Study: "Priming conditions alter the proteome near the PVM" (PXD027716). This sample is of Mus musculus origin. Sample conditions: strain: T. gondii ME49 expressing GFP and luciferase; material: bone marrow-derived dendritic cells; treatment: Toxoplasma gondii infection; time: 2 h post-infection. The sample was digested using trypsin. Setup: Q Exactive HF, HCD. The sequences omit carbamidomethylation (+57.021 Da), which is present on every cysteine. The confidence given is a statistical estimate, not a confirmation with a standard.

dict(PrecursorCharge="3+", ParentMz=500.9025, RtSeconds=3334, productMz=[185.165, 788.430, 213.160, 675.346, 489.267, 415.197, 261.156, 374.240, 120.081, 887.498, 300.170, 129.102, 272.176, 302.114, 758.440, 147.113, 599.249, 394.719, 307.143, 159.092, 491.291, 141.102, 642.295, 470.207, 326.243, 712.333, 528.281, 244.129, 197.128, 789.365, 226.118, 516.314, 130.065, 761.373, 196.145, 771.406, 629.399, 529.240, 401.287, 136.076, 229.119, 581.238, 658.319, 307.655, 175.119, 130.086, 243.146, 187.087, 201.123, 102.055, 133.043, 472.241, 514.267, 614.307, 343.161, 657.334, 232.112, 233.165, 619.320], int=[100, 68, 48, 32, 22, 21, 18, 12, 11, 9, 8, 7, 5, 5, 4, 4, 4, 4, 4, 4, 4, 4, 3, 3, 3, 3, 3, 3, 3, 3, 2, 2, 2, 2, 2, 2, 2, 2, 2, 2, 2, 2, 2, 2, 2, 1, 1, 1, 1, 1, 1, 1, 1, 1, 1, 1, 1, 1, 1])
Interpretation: DSRPWFLEYCK
Assignment confidence: very likely, 90%
Calculated mass: 1499.6867 Da
Precursor error: -0.7 ppm
Cleavages seen: 6 of 10
Stretches of unproven order: D1-W5
Annotated peaks: 147.113 (y1 +K), 307.143 (y2 +C), 470.207 (y3 +Y), 599.249 (y4 +E), 712.333 (y5 +L), 642.295 (b5), 789.365 (b6 +F), 129.102 (y1-H2O), 130.086 (y1-NH3), 581.238 (y4-H2O), 614.307 (a5), 761.373 (a6), 102.055 (imm. E), 120.081 (imm. F), 133.043 (imm. C(cam)), 136.076 (imm. Y), 159.092 (imm. W)
Another precursor seems to contribute: LVLWDINK/2 at m/z 500.79, with 213.160 (b2), 261.156 (y2), 326.243 (b3), 374.240 (y3), 489.267 (y4), 675.346 (y5), 788.430 (y6), 887.498 (y7)